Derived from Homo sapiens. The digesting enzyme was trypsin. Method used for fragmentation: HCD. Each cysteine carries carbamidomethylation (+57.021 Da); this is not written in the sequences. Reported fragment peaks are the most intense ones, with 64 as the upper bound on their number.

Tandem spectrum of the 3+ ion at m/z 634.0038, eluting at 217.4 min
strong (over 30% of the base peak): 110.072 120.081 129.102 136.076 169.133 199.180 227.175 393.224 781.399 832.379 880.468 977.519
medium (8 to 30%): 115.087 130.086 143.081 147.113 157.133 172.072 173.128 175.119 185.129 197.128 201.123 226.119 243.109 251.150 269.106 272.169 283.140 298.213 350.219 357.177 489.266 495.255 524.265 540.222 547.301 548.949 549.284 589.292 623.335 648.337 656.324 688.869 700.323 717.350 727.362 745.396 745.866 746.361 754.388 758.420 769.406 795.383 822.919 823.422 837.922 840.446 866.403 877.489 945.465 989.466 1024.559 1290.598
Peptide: [Carbamyl]-VLHMVGDKPVFSFQPR (99%)
PTMs: carbamylation on the N-terminus | Mass error: +3.7 ppm | Matched intensity: 41% | Backbone bonds with an ion: 12 of 15 | Taxon: Homo sapiens | Observed mass: 1898.990 Da | Residues whose order the peaks leave open: G6-D7, F11-S12, F13-Q14
Peak identities: 110.072 imm H; 115.087 a1; 120.081 imm F; 143.081 b1; 175.119 y1; 272.169 y2; 393.224 b3; 489.266 y8^2; 524.265 b4; 547.301 y4; 548.949 y14^3; 549.284 y14^3 iso1; 623.335 b5; 688.869 y12^2; 754.388 y13^2; 781.399 y6; 795.383 b7; 822.919 y14^2; 823.422 y14^2 iso1; 880.468 y7; 977.519 y8